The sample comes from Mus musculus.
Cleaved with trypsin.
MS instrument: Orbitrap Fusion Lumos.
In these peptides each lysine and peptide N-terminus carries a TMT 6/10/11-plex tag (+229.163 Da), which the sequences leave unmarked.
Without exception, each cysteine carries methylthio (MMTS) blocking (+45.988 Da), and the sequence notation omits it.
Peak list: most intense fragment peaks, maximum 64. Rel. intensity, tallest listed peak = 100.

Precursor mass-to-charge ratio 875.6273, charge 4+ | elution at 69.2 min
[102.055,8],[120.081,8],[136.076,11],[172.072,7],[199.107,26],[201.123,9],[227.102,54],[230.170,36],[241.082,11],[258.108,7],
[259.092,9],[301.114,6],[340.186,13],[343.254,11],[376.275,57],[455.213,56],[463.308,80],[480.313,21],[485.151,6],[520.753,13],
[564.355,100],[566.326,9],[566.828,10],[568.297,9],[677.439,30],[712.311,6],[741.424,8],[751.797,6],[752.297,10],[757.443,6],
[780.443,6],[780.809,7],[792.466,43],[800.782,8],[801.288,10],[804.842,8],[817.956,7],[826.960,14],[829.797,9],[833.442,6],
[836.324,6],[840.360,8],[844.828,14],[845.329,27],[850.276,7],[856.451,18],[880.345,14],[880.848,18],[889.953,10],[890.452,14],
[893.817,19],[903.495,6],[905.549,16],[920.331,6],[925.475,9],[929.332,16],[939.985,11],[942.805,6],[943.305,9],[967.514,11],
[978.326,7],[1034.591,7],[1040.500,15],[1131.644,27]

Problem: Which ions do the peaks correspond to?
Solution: y1 = 376.275; y2 = 463.308; y3 = 564.355; y4 = 677.439; y5 = 792.466; y6 = 905.549; y7 = 1034.591; y8 = 1131.644; y8++ = 566.326; b1 = 343.254; b2 = 480.313; b5 = 741.424; b6 = 856.451; b14++ = 942.805; b15++ = 978.326; b7-H3PO4 = 925.475; b8-H3PO4 = 1040.500; b8-H3PO4++ = 520.753; b12-H3PO4++ = 800.782; b14-H3PO4++ = 893.817; b15-H3PO4++ = 929.332; internal NG = 172.072; internal EP-CO = 199.107; internal EP = 227.102; internal GEA = 258.108; internal NGE = 301.114; internal PEL = 340.186; internal PELD = 455.213; internal PELDL = 568.297; Imm-E = 102.055; Imm-F = 120.081; tag ion = 230.170; y8++ iso1 = 566.828; b12-H3PO4++ iso1 = 801.288; b14++ iso1 = 943.305

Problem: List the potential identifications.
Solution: LHGGFDS(+79.97)DCS(+79.97)EDGEALNGEPELDLTSK
Confidence: almost certain, 99%